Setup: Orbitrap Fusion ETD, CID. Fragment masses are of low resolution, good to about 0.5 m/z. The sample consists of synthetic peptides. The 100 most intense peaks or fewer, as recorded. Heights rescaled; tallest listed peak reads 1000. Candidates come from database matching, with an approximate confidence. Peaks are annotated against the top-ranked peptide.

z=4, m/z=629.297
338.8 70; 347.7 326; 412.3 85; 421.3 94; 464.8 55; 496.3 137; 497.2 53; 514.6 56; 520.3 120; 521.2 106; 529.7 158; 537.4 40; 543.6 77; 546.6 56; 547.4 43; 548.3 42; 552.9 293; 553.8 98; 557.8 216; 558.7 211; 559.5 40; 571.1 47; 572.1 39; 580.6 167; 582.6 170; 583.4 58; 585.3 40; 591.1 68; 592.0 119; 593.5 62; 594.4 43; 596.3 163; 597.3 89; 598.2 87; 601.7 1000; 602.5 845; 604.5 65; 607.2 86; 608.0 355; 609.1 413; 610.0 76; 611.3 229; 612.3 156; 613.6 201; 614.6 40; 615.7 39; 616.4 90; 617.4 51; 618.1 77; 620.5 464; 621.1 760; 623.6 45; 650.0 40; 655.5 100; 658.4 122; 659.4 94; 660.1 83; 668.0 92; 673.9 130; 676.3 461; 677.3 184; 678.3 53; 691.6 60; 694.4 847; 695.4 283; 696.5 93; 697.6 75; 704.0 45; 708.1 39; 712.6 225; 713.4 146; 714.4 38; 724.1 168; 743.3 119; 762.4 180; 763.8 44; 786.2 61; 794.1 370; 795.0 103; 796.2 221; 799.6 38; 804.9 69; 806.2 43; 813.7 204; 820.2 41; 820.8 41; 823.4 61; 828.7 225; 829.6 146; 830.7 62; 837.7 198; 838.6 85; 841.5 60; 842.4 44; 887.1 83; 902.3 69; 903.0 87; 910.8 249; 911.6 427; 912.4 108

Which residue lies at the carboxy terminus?
Arginine (R).

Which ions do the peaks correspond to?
{"347.7": "y6(2+)", "496.3": "y4", "497.2": "y4 13C", "520.3": "b5", "608.0": "b15(3+)", "655.5": "b11(2+)", "694.4": "y6", "695.4": "y6 13C", "712.6": "b12(2+)", "794.1": "b13(2+)", "841.5": "y7"}

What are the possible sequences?
GLVHLC(cam)C(cam)NKVQNYSM(ox)PTSSFR
Reliability: 99%

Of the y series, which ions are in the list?
y4, y6 and y7.

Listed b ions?
b5, b11, b12, b13 and b15.

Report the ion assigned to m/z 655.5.
The m/z 655.5 peak is b11(2+), meaning the first 11 residues (GLVHLCCNKVQ), charge 2+.